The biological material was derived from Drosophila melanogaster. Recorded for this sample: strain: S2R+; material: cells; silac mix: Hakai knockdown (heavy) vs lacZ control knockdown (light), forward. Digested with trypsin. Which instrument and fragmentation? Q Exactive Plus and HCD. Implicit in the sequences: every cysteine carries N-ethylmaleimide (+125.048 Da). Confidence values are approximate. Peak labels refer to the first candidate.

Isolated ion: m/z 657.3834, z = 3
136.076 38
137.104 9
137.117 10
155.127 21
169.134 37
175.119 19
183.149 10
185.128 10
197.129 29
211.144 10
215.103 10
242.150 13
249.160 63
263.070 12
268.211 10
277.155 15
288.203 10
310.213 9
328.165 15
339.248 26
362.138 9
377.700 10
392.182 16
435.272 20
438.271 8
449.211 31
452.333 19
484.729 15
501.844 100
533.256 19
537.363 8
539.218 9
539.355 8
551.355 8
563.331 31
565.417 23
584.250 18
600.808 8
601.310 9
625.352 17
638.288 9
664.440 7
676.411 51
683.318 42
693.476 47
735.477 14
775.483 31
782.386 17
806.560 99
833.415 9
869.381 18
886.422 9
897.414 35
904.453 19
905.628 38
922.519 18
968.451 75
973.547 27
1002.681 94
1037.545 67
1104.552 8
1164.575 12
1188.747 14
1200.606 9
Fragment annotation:
137.117  y1-H2O
155.127  y1
185.128  int LA
197.129  b2-CH4SO
215.103  int VD
242.150  int LQ
268.211  y2
310.213  int PVL
339.248  y3
438.271  int PVLQ
449.211  b8++
452.333  y4
484.729  b9++
501.844  y9++
533.256  b10++
537.363  y10++
551.355  int PVLQI
565.417  y5
584.250  b5
664.440  int PVLQIL
683.318  b6
693.476  y6
782.386  b7
806.560  y7
833.415  b8-CH4SO
897.414  b8
904.453  b9-CH4SO
905.628  y8
968.451  b9
1002.681  y9
1164.575  b11
1188.747  y11
Best match: IM[Oxidation]HGEVVDAPVLQILAIK[Label:13C(6)15N(2)] [almost certain]
Theoretical neutral mass: 1969.1162 Da
Error: +6.2 ppm
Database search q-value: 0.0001
Source protein: Replication protein A 70 kDa DNA-binding subunit (RPA1, Q24492)
Residues: 14-31
Taxon: Drosophila melanogaster
Observed mass: 1969.128 Da
Residues whose order the peaks leave open: I1-E5